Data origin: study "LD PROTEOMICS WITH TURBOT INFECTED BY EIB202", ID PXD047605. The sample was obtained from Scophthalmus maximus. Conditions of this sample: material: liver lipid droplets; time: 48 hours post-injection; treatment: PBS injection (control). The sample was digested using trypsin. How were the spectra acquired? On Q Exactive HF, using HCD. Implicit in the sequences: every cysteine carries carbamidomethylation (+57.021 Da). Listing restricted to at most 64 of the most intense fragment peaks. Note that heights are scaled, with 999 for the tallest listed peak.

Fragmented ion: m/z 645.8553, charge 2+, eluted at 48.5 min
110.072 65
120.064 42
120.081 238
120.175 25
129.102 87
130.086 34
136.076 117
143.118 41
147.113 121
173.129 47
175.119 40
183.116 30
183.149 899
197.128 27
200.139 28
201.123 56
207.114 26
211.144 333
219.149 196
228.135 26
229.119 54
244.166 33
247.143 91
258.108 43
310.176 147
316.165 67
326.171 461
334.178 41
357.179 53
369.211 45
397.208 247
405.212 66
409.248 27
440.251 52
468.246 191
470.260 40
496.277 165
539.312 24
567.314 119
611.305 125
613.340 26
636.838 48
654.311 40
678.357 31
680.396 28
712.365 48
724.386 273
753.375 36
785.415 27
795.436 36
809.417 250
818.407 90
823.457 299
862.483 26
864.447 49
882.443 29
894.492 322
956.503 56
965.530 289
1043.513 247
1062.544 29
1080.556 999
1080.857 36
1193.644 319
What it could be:
  PLDAAVLDSVYK	90%
Modified residues: none
Theoretical neutral mass: 1289.6867 Da
Mass error: +7.2 ppm
Intensity explained: 73%
Bonds covered: 11 of 11
Observed mass: 1289.696 Da
Order taken from the database: none
Peak identities: 129.102 is y1-H2O | 130.086 is y1-NH3 | 136.076 is imm(Y) | 147.113 is y1 | 183.149 is a2 | 201.123 is int LD-CO | 211.144 is b2 | 229.119 is int LD | 258.108 is int DAA | 310.176 is y2 | 326.171 is b3 | 357.179 is int DAAV | 369.211 is a4 | 397.208 is b4 | 409.248 is y3 | 440.251 is a5 | 468.246 is b5 | 496.277 is y4 | 567.314 is b6 | 611.305 is y5 | 680.396 is b7 | 724.386 is y6 | 823.457 is y7 | 864.447 is b9-H2O | 894.492 is y8 | 965.530 is y9 | 1062.544 is y10-H2O | 1080.556 is y10 | 1193.644 is y11